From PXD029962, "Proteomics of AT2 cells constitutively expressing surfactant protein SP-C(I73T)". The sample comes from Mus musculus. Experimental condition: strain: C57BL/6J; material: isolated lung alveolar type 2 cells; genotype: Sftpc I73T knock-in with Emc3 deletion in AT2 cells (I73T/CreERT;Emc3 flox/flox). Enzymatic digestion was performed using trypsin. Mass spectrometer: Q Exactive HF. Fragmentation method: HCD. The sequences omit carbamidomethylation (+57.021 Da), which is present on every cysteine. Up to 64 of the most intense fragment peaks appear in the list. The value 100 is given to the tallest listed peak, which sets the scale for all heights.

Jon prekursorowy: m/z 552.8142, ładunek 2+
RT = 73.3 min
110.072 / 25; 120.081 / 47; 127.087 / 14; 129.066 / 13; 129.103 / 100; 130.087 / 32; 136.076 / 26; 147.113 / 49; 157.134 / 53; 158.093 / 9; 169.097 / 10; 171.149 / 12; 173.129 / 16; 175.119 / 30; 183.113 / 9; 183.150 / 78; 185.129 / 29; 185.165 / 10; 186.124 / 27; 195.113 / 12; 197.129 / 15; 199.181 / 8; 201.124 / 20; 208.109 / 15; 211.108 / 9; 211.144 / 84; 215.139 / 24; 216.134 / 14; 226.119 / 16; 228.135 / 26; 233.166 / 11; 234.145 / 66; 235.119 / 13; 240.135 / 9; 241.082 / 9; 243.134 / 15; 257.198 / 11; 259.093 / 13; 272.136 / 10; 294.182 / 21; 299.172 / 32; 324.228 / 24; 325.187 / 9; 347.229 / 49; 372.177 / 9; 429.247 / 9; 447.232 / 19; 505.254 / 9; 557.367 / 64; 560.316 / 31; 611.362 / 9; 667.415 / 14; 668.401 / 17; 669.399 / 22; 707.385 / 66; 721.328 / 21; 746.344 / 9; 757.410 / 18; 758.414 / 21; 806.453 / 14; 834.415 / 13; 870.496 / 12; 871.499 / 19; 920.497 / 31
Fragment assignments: 175.119 = y1+; 447.232 = y4+; 560.316 = y5+; 707.385 = y6+; 806.453 = y7+; 920.497 = y8+; 185.129 = b2+; 299.172 = b3+; 158.093 = y1-NH3+; 272.136 = y2-NH3+; 157.134 = a2+; 120.081 = imm(F)
Leading candidate: AINVFISANR (confident)
Molecular formula: C49H81N15O14
Calculated monoisotopic mass: 1103.6087 Da
Cleavages seen: 6 of 9
Species: Mus musculus
Stretches of unproven order: A1-I2, S7-N9
Further peaks fit a co-eluting peptide: KKELEEIVQPIISK (3+), giving 147.113 = y1+; 234.145 = y2+; 257.198 = b2+; 347.229 = y3+; 557.367 = y5+; 757.410 = b6+; 870.496 = b7+